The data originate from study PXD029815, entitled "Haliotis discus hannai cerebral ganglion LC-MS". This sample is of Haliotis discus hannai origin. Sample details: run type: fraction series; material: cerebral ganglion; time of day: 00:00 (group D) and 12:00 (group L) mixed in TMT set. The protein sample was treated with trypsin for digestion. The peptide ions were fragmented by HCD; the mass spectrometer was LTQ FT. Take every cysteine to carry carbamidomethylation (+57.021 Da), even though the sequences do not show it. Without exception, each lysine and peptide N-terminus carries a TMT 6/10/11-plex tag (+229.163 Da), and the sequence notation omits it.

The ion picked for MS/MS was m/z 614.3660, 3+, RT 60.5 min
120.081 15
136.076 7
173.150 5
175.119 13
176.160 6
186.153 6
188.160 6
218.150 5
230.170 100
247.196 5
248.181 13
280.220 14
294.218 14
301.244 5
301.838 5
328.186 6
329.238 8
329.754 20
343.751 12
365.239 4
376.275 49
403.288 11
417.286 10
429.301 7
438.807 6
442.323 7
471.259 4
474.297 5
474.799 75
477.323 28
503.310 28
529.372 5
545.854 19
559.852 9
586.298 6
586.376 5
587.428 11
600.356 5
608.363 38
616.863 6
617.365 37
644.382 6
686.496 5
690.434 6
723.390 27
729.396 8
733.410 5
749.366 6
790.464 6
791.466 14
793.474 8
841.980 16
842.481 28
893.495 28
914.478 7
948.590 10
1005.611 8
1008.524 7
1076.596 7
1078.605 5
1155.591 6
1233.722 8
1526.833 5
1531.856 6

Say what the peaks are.
230.17,tag ion
474.80,b4^2
376.28,y1
608.36,y3
617.37,b7^2
503.31,b5^2
477.32,y2
893.50,y6
723.39,y4
120.08,imm F
294.22,b1^2
343.75,b2^2
587.43,b1
948.59,b4
417.29,b3^2
559.85,b6^2
1005.61,b5
1233.72,b7
1008.52,y7
1155.59,y8
733.41,b9^2
686.50,b2

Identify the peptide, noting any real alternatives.
1) KVFDGIDMTK | confident, 99%